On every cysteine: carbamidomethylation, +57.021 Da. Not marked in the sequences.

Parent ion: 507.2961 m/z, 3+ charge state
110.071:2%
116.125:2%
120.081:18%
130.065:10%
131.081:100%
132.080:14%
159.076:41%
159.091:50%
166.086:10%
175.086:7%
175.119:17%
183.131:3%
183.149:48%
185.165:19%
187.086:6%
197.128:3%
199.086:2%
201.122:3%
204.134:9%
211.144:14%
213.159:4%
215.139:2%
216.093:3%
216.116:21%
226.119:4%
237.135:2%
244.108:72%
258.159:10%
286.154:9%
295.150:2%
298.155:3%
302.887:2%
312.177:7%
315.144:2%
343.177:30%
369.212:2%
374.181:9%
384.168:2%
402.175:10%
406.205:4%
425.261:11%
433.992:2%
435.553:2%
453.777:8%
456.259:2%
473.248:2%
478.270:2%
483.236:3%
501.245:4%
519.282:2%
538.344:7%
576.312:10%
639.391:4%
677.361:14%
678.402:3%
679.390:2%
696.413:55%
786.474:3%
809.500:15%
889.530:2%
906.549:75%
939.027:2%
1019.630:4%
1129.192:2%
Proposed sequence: SAGWVIPIGTLIHR (99%)
PTMs: none | Chemical formula: C71H114N20O17 | Calculated monoisotopic mass: 1518.8671 Da | Matched intensity: 80% | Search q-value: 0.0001 | Protein match: Ovotransferrin (TF, H0Z885) | Position in protein: 141-154 | Neutral mass: 1518.866 Da | Order taken from the database: S1-A2, G3-W4
Peak identities: y1 at 175.12; y2 at 312.18; y3 at 425.26; y4 at 538.34; y5 at 639.39; y6 at 696.41; y7 at 809.50; y8 at 906.55; y8(2+) at 453.78; y9 at 1019.63; b2 at 159.08; b4 at 402.18; b5 at 501.25; y2-17 at 295.15; y6-18 at 678.40; y6-17 at 679.39; y8-17 at 889.53; b4-18 at 384.17; b5-18 at 483.24; a2 at 131.08; a4 at 374.18; a5 at 473.25; IP-28 internal at 183.15; VI-28 internal at 185.17; TL-18 internal at 197.13; IP internal at 211.14; VI internal at 213.16; TL internal at 215.14; GW internal at 244.11; WV-28 internal at 258.16; WV internal at 286.15; AGW internal at 315.14; GWV internal at 343.18; PIGT internal at 369.21; GWVI internal at 456.26; Imm-H at 110.07; Imm-W at 159.09

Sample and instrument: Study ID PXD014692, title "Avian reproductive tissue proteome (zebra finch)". The sample under study is from Taeniopygia guttata. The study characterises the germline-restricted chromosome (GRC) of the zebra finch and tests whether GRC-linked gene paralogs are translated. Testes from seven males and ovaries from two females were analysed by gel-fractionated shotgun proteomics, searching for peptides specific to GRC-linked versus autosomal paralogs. Experimental condition: run type: fraction series; extract: RIPA buffer protein extract, SDS-PAGE in-gel tryptic digest. Protein digestion was performed with trypsin. Spectra from Q Exactive, fragmentation method HCD.